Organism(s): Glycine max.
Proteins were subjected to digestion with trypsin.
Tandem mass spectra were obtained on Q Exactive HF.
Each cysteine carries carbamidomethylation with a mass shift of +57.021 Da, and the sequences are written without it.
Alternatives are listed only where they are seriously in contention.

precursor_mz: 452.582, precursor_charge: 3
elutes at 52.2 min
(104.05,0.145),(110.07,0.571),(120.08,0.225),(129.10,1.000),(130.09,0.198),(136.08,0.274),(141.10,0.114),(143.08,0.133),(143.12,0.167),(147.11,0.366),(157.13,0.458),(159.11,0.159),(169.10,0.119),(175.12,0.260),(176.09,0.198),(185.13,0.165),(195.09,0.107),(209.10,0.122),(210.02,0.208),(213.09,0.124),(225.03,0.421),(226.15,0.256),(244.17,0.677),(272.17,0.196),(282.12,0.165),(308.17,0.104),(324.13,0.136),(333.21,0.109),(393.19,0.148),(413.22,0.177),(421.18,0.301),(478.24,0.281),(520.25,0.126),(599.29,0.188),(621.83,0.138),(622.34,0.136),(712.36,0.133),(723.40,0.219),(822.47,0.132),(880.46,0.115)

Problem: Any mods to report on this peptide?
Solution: Modifications to report: none.

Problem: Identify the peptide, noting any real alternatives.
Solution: IPDAHVTSYKPK - near certain

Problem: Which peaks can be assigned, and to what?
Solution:
147.11,y1
244.17,y2
723.40,y6
822.47,y7
621.83,y11^2
129.10,y1-18
130.09,y1-17
226.15,y2-18
308.17,internal AHV
324.13,internal DAH
421.18,internal PDAH
520.25,internal PDAHV
110.07,H immonium
136.08,Y immonium
Probable second peptide in the scan: HGSPVPALADHTR/3 at m/z 453.24, with y1 175.12, b2 195.09, b3 282.12, y3 413.22, b5 478.24, y5 599.29